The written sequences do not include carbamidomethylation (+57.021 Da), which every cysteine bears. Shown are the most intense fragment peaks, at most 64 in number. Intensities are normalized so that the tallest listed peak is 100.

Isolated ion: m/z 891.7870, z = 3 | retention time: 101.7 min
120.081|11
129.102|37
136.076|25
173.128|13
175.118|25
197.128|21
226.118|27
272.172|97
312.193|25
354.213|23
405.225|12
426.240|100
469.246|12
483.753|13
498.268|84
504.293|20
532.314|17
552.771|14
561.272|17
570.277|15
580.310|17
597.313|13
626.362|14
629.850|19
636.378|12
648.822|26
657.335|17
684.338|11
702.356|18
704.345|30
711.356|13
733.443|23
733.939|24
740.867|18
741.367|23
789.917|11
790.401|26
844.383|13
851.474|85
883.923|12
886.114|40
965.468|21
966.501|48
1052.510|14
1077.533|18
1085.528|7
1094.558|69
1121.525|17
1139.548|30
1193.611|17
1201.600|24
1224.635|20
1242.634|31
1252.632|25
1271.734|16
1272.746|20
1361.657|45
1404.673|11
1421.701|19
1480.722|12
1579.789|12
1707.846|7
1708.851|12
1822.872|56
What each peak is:
y1+ +R 175.118
y2+ +P 272.172
y4+ +PE 498.268
y5+ +K 626.362
y7+ +PQ 851.474
y7++ 426.240
y8+ +D 966.501
y8++ 483.753
y9+ +Q 1094.558
y10++ +V 597.313
y12+ +NN 1421.701
y12++ 711.356
y15+ +SSI 1708.851
y20++ 1085.528
b3+ +FTR 405.225
b4+ +V 504.293
b10+ 1052.510
b11+ +S 1139.548
b11++ 570.277
b12+ +I 1252.632
b14+ +NN 1480.722
b14++ 740.867
b15+ +V 1579.789
b15++ 790.401
b16+ +Q 1707.846
b17+ +D 1822.872
b22++ 1201.600
y9-NH3+ 1077.533
y12-NH3+ 1404.673
y12-H2O++ 702.356
b11-H2O+ 1121.525
b11-H2O++ 561.272
a12+ 1224.635
precursor-NH3+++ 886.114
int(VP) 197.128
int(PQ) 226.118
int(PQK) 354.213
int(PQKPE) 580.310
F immonium 120.081
Y immonium 136.076
b14++ 13C 741.367
Suggested sequence: FTRVPSGGYSSINNVQDPQKPEPR [firm, 99%]
Modified residues: none; Chemical formula: C116H181N35O38; Protein: Endoplasmic reticulum mannosyl-oligosaccharide 1,2-alpha-mannosidase (MAN1B1, Q9UKM7); Species: Homo sapiens; Residues whose order the peaks leave open: F1-R3, P5-Y9, P18-Q19, P21-E22

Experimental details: The sample comes from Homo sapiens. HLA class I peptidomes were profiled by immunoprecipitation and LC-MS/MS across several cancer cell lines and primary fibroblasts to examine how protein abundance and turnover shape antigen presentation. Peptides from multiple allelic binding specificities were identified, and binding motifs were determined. The sample: strain: HCC1937; material: cells; extract: HLA class I bound peptides (immunoprecipitation); method: Q Exactive. Acquired with HCD fragmentation.